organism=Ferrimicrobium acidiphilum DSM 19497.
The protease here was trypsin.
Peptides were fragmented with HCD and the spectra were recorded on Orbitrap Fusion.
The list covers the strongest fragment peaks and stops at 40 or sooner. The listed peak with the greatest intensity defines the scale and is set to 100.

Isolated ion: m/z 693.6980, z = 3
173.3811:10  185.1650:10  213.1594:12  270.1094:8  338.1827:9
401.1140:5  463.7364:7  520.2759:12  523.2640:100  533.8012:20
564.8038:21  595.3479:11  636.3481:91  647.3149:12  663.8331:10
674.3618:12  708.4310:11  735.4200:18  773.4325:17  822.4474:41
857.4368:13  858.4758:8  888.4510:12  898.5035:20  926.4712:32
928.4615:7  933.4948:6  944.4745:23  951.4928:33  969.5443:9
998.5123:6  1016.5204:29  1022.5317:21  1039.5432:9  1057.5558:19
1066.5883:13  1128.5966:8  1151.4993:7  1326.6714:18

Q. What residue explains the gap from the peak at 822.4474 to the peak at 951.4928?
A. With a residue mass of 129.0426, glutamate (E) matches the gap of 129.0454.

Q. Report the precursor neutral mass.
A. The calculation (m/z − 1.00728) × 3 returns 2078.072 Da.

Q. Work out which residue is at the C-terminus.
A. Arginine, symbol R.

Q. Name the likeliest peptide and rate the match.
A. VLASM(ox)EPLSLAESVLGQYR
Estimated confidence: near certain

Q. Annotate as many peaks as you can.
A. {"y4": 523.26, "y5": 636.35, "y7": 822.45, "y8": 951.49, "b9-H2O": 926.47, "b9": 944.47, "y9": 1022.53, "b10": 1057.56, "b13-H2O": 1326.67, "y6": 735.42, "b8": 857.44, "b6": 647.31, "b2": 213.16, "a2": 185.17, "y2": 338.18, "b10-H2O": 1039.54, "b11": 1128.60, "y8-H2O": 933.49}

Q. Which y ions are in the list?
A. y2, y4, y5, y6, y7, y8 and y9.

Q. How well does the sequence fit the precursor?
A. Using the theoretical m/z of 693.6979, one obtains an error of +0.2 ppm.